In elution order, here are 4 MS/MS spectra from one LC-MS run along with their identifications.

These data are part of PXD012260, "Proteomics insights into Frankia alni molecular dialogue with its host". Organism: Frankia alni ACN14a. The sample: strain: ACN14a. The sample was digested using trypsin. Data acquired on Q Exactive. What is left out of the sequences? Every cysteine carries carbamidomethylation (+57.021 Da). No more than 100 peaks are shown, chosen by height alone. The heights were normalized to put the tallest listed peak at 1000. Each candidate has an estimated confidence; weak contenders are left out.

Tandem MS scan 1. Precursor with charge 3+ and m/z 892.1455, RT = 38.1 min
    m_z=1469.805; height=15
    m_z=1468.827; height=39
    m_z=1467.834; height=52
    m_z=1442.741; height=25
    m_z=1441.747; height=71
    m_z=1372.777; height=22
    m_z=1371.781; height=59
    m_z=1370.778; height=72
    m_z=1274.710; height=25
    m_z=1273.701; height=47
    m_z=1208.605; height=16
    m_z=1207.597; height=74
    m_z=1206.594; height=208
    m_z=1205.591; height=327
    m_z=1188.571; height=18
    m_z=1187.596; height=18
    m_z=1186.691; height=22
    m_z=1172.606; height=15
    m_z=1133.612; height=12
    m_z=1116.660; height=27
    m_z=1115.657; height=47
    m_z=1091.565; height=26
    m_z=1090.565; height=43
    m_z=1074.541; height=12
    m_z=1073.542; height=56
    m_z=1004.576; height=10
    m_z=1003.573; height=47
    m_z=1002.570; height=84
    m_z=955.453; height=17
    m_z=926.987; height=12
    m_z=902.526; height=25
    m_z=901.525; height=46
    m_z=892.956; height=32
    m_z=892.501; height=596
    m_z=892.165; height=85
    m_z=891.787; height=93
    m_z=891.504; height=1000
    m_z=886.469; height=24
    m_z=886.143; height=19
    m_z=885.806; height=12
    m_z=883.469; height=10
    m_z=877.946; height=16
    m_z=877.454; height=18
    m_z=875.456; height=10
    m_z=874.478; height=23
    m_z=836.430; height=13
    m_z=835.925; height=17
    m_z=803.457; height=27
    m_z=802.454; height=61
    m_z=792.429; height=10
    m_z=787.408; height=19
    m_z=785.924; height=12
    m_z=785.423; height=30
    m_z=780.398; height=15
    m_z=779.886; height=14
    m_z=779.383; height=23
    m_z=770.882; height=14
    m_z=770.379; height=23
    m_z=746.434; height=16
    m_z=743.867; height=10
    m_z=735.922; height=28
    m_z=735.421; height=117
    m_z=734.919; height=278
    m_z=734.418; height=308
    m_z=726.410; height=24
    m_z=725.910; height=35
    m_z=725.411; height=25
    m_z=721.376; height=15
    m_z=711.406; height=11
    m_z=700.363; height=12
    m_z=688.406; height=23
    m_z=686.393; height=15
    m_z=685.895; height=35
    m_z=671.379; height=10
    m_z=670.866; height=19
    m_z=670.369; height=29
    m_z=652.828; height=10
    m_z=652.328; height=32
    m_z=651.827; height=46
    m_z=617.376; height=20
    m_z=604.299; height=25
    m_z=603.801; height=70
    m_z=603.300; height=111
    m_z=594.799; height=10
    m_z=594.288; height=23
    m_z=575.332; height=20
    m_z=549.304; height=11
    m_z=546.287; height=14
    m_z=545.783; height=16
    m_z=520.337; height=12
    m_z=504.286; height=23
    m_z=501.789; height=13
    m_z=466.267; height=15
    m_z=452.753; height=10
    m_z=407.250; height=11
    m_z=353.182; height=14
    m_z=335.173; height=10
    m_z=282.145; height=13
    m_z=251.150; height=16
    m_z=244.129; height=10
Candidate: HIRLPEGTADDPPSALTVNALSNRK at M+2 (high)
Protein match: Beta-phosphoglucomutase (pgcM, Q0RBC9)
Neutral mass: 2673.415 Da (M+2 peak)
Stretches of unproven order: H1-I2, P5-E6, G7-T8, A9-D10, S22-K25
Labelled peaks:
251.150	b2
282.145	int PPS
353.182	int PPSA
407.250	b3
452.753	b8(2+)
466.267	int PPSAL
501.789	y9(2+)
504.286	y4
520.337	b4
545.783	b10(2+)
546.287	b10(2+) 13C
594.288	b11-18(2+)
603.300	b11(2+)
603.801	b11(2+) 13C
604.299	b11(2+) 13C2
617.376	y5
651.827	b12(2+)
652.328	b12(2+) 13C
652.828	b12(2+) 13C2
685.895	y13(2+)
686.393	y13(2+) 13C
688.406	y6
700.363	b13(2+)
725.411	y14-18(2+)
725.910	y14-17(2+)
726.410	y14-17(2+) 13C
734.418	y14(2+)
734.919	y14(2+) 13C
735.421	y14(2+) 13C2
735.922	y14(2+) 13C3
743.867	b14(2+)
746.434	b6
770.379	b15-18(2+)
770.882	b15-18(2+) 13C
779.383	b15(2+)
779.886	b15(2+) 13C
785.423	y7-17
802.454	y7
803.457	y7 13C
835.925	b16(2+)
836.430	b16(2+) 13C
877.454	b17-18(2+)
885.806	prec-17(3+)
886.143	prec-17(3+) 13C
901.525	y8
902.526	y8 13C
926.987	b18-18(2+)
1002.570	y9
1003.573	y9 13C
1004.576	y9 13C2
1073.542	b10-17
1074.541	b10-17 13C
1090.565	b10
1091.565	b10 13C
1115.657	y10
1116.660	y10 13C
1186.691	y11
1187.596	b11-18
1188.571	b11-17
1205.591	b11
1206.594	b11 13C
1207.597	b11 13C2
1208.605	b11 13C3
1370.778	y13
1371.781	y13 13C
1372.777	y13 13C2
1467.834	y14
1468.827	y14 13C

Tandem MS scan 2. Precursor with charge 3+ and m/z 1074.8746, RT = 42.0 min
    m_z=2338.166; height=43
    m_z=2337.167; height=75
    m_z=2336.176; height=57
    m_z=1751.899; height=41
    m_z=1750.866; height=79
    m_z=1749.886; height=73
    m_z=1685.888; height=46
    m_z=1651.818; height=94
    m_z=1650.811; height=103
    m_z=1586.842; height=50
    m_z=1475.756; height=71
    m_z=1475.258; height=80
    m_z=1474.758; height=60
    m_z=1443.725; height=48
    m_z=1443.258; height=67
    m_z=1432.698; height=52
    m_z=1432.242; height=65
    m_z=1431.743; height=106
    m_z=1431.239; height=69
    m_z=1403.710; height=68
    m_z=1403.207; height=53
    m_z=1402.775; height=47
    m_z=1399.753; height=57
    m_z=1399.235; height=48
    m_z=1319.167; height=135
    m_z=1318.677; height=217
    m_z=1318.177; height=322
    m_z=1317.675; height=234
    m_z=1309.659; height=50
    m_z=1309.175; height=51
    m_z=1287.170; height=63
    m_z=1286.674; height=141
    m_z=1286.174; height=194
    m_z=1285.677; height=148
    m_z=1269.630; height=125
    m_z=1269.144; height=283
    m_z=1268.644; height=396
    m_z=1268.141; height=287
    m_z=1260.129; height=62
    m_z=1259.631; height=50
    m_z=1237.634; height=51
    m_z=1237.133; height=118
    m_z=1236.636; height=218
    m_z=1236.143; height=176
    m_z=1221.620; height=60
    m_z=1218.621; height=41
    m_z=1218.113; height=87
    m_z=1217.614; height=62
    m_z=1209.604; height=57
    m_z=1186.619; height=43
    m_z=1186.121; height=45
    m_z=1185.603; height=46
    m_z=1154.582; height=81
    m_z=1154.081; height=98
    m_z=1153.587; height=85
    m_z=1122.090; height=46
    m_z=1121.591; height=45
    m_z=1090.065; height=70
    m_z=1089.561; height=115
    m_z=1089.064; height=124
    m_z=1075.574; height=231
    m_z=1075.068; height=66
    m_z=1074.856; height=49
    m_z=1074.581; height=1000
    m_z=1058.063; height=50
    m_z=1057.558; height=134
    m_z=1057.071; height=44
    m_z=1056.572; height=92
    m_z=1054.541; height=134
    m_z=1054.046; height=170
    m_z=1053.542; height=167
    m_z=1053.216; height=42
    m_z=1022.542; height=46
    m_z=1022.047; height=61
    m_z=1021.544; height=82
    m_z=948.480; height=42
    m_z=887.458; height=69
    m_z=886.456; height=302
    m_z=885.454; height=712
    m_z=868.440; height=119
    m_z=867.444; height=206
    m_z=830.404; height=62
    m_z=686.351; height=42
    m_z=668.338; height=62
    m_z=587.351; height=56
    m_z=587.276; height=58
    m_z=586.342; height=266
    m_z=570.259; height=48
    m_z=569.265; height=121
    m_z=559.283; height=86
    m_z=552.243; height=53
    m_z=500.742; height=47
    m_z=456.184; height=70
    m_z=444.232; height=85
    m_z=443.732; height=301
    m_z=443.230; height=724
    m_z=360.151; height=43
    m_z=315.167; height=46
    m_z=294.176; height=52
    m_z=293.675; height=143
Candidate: GSQSGGIVTQEAPIHVSNVM[Oxidation]IVDPSDGRPTR at M+2 (high)
Protein match: Large ribosomal subunit protein uL24 (rplX, Q0RRR0)
Neutral mass: 3221.602 Da (M+2 peak)
Stretches of unproven order: G1-Q3, G5-I7, P13-I14, H15-V16, S17-V22, P24-D26, G27-R31
Labelled peaks:
293.675	y5(2+)
294.176	y5(2+) 13C
315.167	int SGGI
360.151	b4
443.230	y8(2+)
443.732	y8(2+) 13C
444.232	y8(2+) 13C2
456.184	b6-18
500.742	y9(2+)
559.283	a7
569.265	b7-18
570.259	b7-17
586.342	y5
587.276	b7
587.351	y5 13C
668.338	b8-18
686.351	b8
830.404	y15(2+)
867.444	y8-18
868.440	y8-18 13C
885.454	y8
886.456	y8 13C
887.458	y8 13C2
948.480	y17(2+)
1021.544	y19-64(2+)
1022.047	y19-64(2+) 13C
1022.542	y19-64(2+) 13C2
1053.542	y19(2+)
1054.046	y19(2+) 13C
1054.541	y19(2+) 13C2
1057.071	y20-64(2+)
1089.064	y20(2+)
1089.561	y20(2+) 13C
1090.065	y20(2+) 13C2
1121.591	y21-64(2+)
1122.090	y21-64(2+) 13C
1153.587	y21(2+)
1154.081	y21(2+) 13C
1154.582	y21(2+) 13C2
1217.614	y22(2+)
1218.113	y22(2+) 13C
1218.621	y22(2+) 13C2
1236.143	y23-64(2+)
1236.636	y23-64(2+) 13C
1237.133	y23-64(2+) 13C2
1237.634	y23-64(2+) 13C3
1259.631	y23-17(2+)
1260.129	y23-17(2+) 13C
1268.141	y23(2+)
1268.644	y23(2+) 13C
1269.144	y23(2+) 13C2
1285.677	y24-64(2+)
1286.174	y24-64(2+) 13C
1286.674	y24-64(2+) 13C2
1287.170	y24-64(2+) 13C3
1309.175	y24-17(2+)
1317.675	y24(2+)
1318.177	y24(2+) 13C
1318.677	y24(2+) 13C2
1399.235	y27-64(2+)
1431.239	y27(2+)
1431.743	y27(2+) 13C
1432.242	y27(2+) 13C2
1474.758	y28(2+)
1475.258	y28(2+) 13C
1475.756	y28(2+) 13C2
2336.176	b23
2337.167	b23 13C
2338.166	b23 13C2

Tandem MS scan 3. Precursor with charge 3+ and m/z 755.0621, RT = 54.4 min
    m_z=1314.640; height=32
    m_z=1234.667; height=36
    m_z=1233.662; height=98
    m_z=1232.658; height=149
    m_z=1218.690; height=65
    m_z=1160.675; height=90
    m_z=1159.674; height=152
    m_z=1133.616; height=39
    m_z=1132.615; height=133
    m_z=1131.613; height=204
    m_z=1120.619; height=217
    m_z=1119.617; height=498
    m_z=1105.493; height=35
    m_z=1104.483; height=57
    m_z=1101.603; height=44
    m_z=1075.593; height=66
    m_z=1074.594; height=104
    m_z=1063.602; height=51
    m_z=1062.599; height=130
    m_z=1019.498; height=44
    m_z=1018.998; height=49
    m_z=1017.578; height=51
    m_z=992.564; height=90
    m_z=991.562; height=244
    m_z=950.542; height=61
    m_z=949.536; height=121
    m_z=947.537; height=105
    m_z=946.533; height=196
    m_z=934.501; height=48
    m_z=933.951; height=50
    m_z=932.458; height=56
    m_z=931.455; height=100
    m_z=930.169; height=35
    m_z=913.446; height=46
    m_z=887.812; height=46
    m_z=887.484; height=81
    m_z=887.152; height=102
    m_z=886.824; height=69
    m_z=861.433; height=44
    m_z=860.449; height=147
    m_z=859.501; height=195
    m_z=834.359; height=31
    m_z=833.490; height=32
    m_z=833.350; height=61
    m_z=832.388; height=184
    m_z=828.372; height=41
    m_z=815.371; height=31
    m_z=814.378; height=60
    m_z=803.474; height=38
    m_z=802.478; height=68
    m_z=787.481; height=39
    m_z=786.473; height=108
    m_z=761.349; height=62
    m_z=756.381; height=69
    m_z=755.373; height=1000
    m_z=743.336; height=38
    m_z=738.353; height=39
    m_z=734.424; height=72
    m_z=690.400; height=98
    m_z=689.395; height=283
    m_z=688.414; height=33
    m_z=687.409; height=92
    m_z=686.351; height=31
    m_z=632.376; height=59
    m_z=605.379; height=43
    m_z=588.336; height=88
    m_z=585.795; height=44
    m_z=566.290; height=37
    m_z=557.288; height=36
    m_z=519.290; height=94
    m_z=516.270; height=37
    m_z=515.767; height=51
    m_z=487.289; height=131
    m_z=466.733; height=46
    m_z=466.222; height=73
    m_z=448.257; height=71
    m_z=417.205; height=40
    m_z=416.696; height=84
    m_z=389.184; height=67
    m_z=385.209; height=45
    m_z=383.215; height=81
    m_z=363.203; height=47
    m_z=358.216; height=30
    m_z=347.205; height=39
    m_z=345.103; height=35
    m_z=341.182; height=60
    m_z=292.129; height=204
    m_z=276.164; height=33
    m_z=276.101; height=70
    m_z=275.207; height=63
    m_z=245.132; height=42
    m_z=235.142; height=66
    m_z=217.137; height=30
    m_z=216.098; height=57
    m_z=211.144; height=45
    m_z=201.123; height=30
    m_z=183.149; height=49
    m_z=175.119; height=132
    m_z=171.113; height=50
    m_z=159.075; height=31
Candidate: M[Oxidation]QIADSVAVVTGGASGLGLATATR at M+1 (high)
Protein match: Oxidoreductase (FRAAL4779, Q0RGG7)
Neutral mass: 2262.164 Da (M+1 peak)
Stretches of unproven order: M1-Q2, A4-V7
Labelled peaks:
175.119	y1
216.098	int TGG
276.101	b2
276.164	y2
347.205	y3
389.184	b3
448.257	y4
519.290	y5
632.376	y6
689.395	y7
690.400	y7 13C
743.336	b7-18
761.349	b7
802.478	y8
814.378	b8-18
832.388	b8
859.501	y9
913.446	b9-18
931.455	b9
932.458	b9 13C
946.533	y10
947.537	y10 13C
1017.578	y11
1074.594	y12
1075.593	y12 13C
1131.613	y13
1132.615	y13 13C
1133.616	y13 13C2
1232.658	y14
1233.662	y14 13C
1234.667	y14 13C2

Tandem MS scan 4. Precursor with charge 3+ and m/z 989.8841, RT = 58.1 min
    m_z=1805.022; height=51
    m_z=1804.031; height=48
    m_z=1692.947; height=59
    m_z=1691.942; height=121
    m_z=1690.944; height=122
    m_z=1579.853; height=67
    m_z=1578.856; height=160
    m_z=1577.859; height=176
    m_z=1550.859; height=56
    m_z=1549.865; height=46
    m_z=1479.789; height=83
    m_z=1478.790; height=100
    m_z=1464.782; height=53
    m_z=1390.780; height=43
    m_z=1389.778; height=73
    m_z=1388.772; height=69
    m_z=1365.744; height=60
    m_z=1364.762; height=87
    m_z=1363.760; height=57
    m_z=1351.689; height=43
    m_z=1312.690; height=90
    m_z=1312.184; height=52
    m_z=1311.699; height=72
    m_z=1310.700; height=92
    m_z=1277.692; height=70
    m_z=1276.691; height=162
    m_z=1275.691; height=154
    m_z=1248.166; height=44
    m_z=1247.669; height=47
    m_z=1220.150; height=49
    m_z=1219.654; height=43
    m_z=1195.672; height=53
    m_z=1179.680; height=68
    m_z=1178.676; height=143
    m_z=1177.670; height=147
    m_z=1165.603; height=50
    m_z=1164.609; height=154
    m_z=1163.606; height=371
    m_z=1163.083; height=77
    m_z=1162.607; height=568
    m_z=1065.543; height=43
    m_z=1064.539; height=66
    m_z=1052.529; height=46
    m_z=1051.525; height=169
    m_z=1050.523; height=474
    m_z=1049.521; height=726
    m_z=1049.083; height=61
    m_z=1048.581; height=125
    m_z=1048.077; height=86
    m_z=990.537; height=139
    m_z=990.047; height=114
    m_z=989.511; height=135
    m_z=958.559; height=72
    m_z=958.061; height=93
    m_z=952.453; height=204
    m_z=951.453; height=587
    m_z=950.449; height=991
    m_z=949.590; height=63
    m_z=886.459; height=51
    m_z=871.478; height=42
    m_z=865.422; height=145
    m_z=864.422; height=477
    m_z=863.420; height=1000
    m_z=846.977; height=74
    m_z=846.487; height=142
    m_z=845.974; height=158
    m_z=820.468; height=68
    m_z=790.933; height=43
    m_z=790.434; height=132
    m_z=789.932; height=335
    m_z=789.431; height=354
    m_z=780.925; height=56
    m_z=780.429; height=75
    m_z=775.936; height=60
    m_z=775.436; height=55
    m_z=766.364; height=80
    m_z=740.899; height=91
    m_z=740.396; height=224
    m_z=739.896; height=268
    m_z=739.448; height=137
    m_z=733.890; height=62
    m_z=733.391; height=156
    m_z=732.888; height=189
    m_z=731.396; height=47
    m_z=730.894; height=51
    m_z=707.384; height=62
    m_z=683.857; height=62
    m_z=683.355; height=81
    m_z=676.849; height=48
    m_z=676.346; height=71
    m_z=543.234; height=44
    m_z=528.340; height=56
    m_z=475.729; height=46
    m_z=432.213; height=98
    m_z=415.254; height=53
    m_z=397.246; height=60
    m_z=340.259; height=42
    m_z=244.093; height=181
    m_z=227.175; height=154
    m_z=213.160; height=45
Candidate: ILSTLVEDPARDPAVLILVSPGQCFVR at M+2 (high)
Protein match: DUF5130 domain-containing protein (FRAAL1854, Q0RPM6)
Neutral mass: 2966.630 Da (M+2 peak)
Stretches of unproven order: S3-T4, V6-D8, P9-R11, P13-A14, G22-R27
Labelled peaks:
213.160	int LV
227.175	b2
340.259	int LIL
397.246	b4-18
415.254	b4
432.213	y7(2+)
475.729	y8(2+)
528.340	b5
730.894	b14-18(2+)
731.396	b14-18(2+) 13C
739.896	b14(2+)
740.396	b14(2+) 13C
740.899	b14(2+) 13C2
766.364	y6
780.429	b15-18(2+)
780.925	b15-18(2+) 13C
789.431	b15(2+)
789.932	b15(2+) 13C
790.434	b15(2+) 13C2
790.933	b15(2+) 13C3
845.974	b16(2+)
863.420	y7
864.422	y7 13C
865.422	y7 13C2
871.478	b8
950.449	y8
951.453	y8 13C
952.453	y8 13C2
1048.077	y19(2+)
1048.581	y19(2+) 13C
1049.083	y19(2+) 13C2
1049.521	y9
1050.523	y9 13C
1051.525	y9 13C2
1052.529	y9 13C3
1162.607	y10
1163.606	y10 13C
1164.609	y10 13C2
1165.603	y10 13C3
1177.670	b11-18
1178.676	b11-18 13C
1179.680	b11-18 13C2
1195.672	b11
1219.654	y22(2+)
1220.150	y22(2+) 13C
1275.691	y11
1276.691	y11 13C
1277.692	y11 13C2
1310.700	b12
1311.699	b12 13C
1388.772	y12
1389.778	y12 13C
1390.780	y12 13C2
1478.790	b14
1479.789	b14 13C
1549.865	a15
1550.859	a15 13C
1577.859	b15
1578.856	b15 13C
1579.853	b15 13C2
1690.944	b16
1691.942	b16 13C
1692.947	b16 13C2
1804.031	b17
1805.022	b17 13C